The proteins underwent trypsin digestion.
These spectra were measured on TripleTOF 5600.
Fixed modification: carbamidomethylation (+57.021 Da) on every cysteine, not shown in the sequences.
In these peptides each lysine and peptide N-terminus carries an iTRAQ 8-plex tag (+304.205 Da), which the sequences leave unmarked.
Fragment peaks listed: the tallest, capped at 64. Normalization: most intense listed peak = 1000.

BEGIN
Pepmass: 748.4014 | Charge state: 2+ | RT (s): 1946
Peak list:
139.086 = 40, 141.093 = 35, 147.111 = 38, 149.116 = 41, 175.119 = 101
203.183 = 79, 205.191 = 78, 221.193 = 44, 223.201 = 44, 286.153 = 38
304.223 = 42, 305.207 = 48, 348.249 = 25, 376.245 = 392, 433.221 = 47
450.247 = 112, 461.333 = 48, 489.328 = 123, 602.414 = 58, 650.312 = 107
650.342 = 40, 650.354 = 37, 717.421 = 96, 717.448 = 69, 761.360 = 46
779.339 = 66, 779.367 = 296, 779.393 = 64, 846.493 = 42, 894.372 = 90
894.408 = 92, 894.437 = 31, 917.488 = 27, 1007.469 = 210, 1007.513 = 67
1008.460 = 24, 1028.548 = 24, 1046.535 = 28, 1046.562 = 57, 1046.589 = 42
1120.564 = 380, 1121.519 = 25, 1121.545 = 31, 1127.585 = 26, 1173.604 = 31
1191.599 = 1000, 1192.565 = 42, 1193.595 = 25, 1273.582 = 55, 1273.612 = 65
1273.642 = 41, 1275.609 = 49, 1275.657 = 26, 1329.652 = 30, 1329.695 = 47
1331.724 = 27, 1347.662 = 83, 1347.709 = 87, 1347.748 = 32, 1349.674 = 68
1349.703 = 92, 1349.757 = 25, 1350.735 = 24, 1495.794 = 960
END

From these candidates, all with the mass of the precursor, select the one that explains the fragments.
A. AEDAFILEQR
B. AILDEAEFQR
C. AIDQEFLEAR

B (AILDEAEFQR).

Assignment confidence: near certain
Peak identities: y1 175.12, y3 450.25, y6 779.37, y7 894.41, y8 1007.47, y9 1120.56, b1 376.25, b2 489.33, b3 602.41, b4 717.45, b5 846.49, b7 1046.56, y2-NH3 286.15, y3-NH3 433.22, y6-H2O 761.36, b7-H2O 1028.55, a1 348.25, a2 461.33